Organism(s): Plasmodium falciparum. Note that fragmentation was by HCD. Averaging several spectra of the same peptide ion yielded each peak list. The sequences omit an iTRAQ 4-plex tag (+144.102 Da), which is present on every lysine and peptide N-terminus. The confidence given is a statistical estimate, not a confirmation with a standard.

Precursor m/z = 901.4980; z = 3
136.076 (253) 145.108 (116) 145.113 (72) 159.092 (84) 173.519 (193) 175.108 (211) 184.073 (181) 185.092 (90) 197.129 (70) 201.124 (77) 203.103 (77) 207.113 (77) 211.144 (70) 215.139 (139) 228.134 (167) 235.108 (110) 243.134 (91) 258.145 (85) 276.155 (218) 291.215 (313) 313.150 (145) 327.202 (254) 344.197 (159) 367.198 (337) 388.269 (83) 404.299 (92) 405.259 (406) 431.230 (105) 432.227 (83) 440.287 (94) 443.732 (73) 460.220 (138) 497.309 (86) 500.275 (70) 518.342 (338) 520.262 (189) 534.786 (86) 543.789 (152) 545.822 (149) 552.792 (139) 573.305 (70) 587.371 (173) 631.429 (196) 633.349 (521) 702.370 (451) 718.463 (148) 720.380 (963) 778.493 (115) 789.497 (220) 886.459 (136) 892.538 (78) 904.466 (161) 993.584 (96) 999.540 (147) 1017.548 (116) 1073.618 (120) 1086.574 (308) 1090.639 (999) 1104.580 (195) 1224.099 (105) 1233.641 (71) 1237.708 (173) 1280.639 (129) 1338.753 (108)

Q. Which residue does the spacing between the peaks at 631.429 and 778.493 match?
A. The separation is 147.064, consistent with phenylalanine (F) at residue mass 147.068.

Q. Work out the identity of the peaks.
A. {"145.108": "cleaved tag", "185.092": "int(SP)", "197.129": "int(LT-H2O)", "201.124": "int(LS)", "207.113": "int(SF-CO)", "215.139": "int(LT)", "228.134": "int(NL)", "235.108": "int(SF)", "291.215": "y1", "313.150": "int(PTN)", "405.259": "y2", "460.220": "int(FPTN)", "518.342": "y3", "520.262": "b3", "545.822": "y8++", "573.305": "int(PTNFL)", "631.429": "y4", "633.349": "b4", "702.370": "b5-H2O", "720.380": "b5", "778.493": "y5", "886.459": "b7-H2O", "892.538": "y6", "904.466": "b7", "993.584": "y7", "999.540": "b8-H2O", "1017.548": "b8", "1073.618": "y8-NH3", "1086.574": "b9-H2O", "1090.639": "y8", "1104.580": "b9", "1233.641": "b10-H2O", "1237.708": "y9", "1338.753": "y10"}

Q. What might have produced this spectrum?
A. FNNLSPSISFLTFPTNFLLNK (confidence 99%)

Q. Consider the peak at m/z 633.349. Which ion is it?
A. That's b4 at m/z 633.349, in other words the first 4 residues (FNNL), charge 1+.

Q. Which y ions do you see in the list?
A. y1, y2, y3, y4, y5, y6, y7, y8, y9 and y10.

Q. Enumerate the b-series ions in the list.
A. b3, b4, b5, b7, b8 and b9.